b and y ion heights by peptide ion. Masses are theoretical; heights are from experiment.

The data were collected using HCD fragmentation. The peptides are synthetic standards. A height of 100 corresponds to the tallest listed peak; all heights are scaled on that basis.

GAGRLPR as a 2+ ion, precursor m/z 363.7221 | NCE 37
129.066|42 (b2)
175.119|100 (y1)
272.172|56 (y2)
299.693|4 (y5++)
342.188|42 (b4)
385.256|35 (y3)
455.272|5 (b5)

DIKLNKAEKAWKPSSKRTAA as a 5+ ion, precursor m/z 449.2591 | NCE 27
229.118|16 (b2)
273.156|12 (y8+++)
360.704|4 (y7++)
377.880|10 (y10+++)
401.560|16 (y11+++)
409.230|99 (y8++)
418.241|9 (y4)
444.258|36 (y12+++)
473.277|19 (y9++)
475.945|25 (b12+++)
487.272|28 (y13+++)
510.951|100 (y14+++)
520.809|6 (b9++)
546.336|5 (y5)
553.649|19 (y15+++)
566.317|17 (y10++)
566.318|17 (b15+++)
584.340|8 (b5)
591.664|20 (y16+++)
601.836|25 (y11++)
629.358|24 (y17+++)
633.368|10 (y6)
665.883|12 (y12++)
672.057|6 (y18+++)
730.404|8 (y13++)
817.453|20 (y8)

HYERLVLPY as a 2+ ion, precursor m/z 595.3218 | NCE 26
182.081|3 (y1)
279.134|100 (y2)
293.640|1 (b4++)
301.130|8 (b2)
350.182|2 (b5++)
392.218|10 (y3)
399.716|10 (b6++)
430.172|1 (b3)
456.259|35 (b7++)
504.785|12 (b8++)
699.357|2 (b5)
760.472|1 (y6)
798.426|16 (b6)
889.514|12 (y7)
911.510|84 (b7)
1052.578|15 (y8)

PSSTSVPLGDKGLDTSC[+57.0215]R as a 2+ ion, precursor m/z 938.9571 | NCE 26
175.119|5 (y1)
373.172|5 (b4)
460.204|5 (b5)
523.229|30 (y4)
559.272|36 (b6)
659.825|17 (y12++)
846.915|5 (y16++)
936.457|15 (y8)
1108.505|5 (y10)
1318.642|100 (y12)
1354.685|7 (b14)

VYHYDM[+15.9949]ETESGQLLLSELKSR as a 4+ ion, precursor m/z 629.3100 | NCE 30
175.119|7 (y1)
252.169|4 (y4++)
262.151|9 (y2)
263.139|3 (b2)
339.648|4 (b5++)
360.206|9 (y6++)
390.246|13 (y3)
400.198|14 (b3)
413.165|13 (b6++)
416.748|14 (y7++)
473.290|20 (y8++)
477.687|13 (b7++)
503.330|13 (y4)
528.211|16 (b8++)
529.832|29 (y9++)
563.261|4 (b4)
592.732|5 (b9++)
593.861|11 (y10++)
622.372|42 (y11++)
632.373|15 (y5)
665.888|100 (y12++)
678.288|17 (b5)
719.405|62 (y6)
730.409|56 (y13++)
780.933|21 (y14++)
805.721|3 (y20+++)
825.324|17 (b6)
832.489|56 (y7)
845.455|7 (y15++)
945.573|29 (y8)
954.366|22 (b7)
1055.414|6 (b8)
1058.657|13 (y9)
1184.456|5 (b9)

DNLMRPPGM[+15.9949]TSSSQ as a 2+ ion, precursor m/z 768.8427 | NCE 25
147.076|24 (y1)
230.077|19 (b2)
234.108|30 (y2)
321.140|11 (y3)
343.161|27 (b3)
408.173|6 (y4)
474.202|5 (b4)
509.220|8 (y5)
514.736|1 (b9++)
565.260|4 (b10++)
608.776|5 (b11++)
630.303|100 (b5)
652.292|5 (b12++)
654.308|7 (y12++)
656.256|1 (y6)
695.808|4 (b13++)
713.277|1 (y7)
727.356|4 (b6)
810.330|4 (y8)
881.430|4 (b8)
907.383|77 (y9)
1028.465|15 (b9)
1063.484|25 (y10)
1129.513|12 (b10)
1194.524|14 (y11)
1216.545|17 (b11)
1303.577|22 (b12)
1307.608|2 (y12)
1390.609|17 (b13)

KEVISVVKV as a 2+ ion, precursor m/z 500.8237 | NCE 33
118.086|7 (y1)
246.181|100 (y2)
258.145|15 (b2)
279.168|1 (b5++)
345.250|23 (y3)
357.213|26 (b3)
444.318|5 (y4)
470.297|15 (b4)
531.350|22 (y5)
557.329|15 (b5)
644.434|20 (y6)
656.398|51 (b6)
743.503|27 (y7)
755.466|42 (b7)
872.545|22 (y8)
883.561|3 (b8)

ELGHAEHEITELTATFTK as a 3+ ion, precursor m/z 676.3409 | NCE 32
147.113|36 (y1)
243.134|19 (b2)
248.160|43 (y2)
387.680|46 (b7++)
395.229|29 (y3)
452.201|100 (b8++)
496.277|38 (y4)
508.251|10 (b5)
508.743|20 (b9++)
559.267|18 (b10++)
567.314|32 (y5)
623.789|30 (b11++)
637.294|20 (b6)
668.361|78 (y6)
680.331|13 (b12++)
695.864|6 (y12++)
730.854|7 (b13++)
766.373|9 (b14++)
774.353|32 (b7)
781.445|54 (y7)
795.904|8 (y14++)
864.434|9 (y15++)
892.944|22 (y16++)
903.396|27 (b8)
910.488|52 (y8)
949.486|7 (y17++)
1011.536|90 (y9)
1016.480|7 (b9)
1124.620|18 (y10)
1253.662|7 (y11)
1390.721|7 (y12)

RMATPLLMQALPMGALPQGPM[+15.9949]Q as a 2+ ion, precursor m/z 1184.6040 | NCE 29
147.076|4 (y1)
294.112|3 (y2)
391.165|12 (y3)
448.186|15 (y4)
460.234|5 (b4)
673.297|100 (y6)
783.455|7 (b7)
786.381|11 (y7)
914.495|7 (b8)
1042.554|7 (b9)
1113.591|9 (b10)
1142.533|27 (y11)
1226.675|52 (b11)
1454.768|4 (b13)
1511.790|4 (b14)
1582.827|9 (b15)
1695.911|70 (b16)
1921.022|11 (b18)
1978.043|7 (b19)

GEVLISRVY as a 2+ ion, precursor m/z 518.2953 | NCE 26
182.081|14 (y1)
187.071|34 (b2)
281.150|6 (y2)
286.140|57 (b3)
319.187|1 (y5++)
375.729|3 (y6++)
378.224|6 (b7++)
399.224|24 (b4)
425.263|8 (y7++)
427.758|1 (b8++)
437.251|8 (y3)
512.308|6 (b5)
524.283|64 (y4)
599.340|1 (b6)
637.367|100 (y5)
750.451|79 (y6)
755.441|13 (b7)
849.519|19 (y7)
854.509|16 (b8)